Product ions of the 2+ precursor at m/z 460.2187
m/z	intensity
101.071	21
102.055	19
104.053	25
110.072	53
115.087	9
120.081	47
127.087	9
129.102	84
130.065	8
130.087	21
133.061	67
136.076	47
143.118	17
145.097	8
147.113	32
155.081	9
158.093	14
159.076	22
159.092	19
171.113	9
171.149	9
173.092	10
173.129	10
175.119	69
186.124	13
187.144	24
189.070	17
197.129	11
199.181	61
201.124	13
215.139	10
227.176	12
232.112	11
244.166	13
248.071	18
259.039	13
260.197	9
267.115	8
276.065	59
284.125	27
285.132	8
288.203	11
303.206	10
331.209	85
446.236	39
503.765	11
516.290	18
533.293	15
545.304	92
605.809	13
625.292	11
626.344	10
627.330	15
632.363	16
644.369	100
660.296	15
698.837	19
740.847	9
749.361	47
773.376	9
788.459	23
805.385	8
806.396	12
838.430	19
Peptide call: DC(cam)VVDGVR (confident, 99%)
Modifications: carbamidomethylation on C2 | Explained intensity: 30% | Protein: Uncharacterized protein (DPMN_031324, A0A9D4RH80)
Fragment annotation: y(6) 644.369 | y(5) 545.304 | y(3) 331.209 | y(1) 175.119 | b(2) 276.065 | y(4) 446.236 | a(2) 248.071 | y(1)-NH3 158.093

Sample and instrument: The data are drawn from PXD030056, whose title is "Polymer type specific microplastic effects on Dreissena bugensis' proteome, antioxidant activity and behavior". Sample organism: Dreissena rostriformis bugensis. Digestive gland lysed in urea/thiourea/CHAPS buffer, sonicated, reduced, alkylated and trypsin-digested in solution; nano-LC on PepMap C18 (50 cm) with 170 min gradient; Q Exactive HF-X data-dependent acquisition, top 15. Conditions of this sample: material: digestive gland. Peptides were generated by digestion with trypsin. Tandem mass spectra were obtained on Q Exactive HF-X.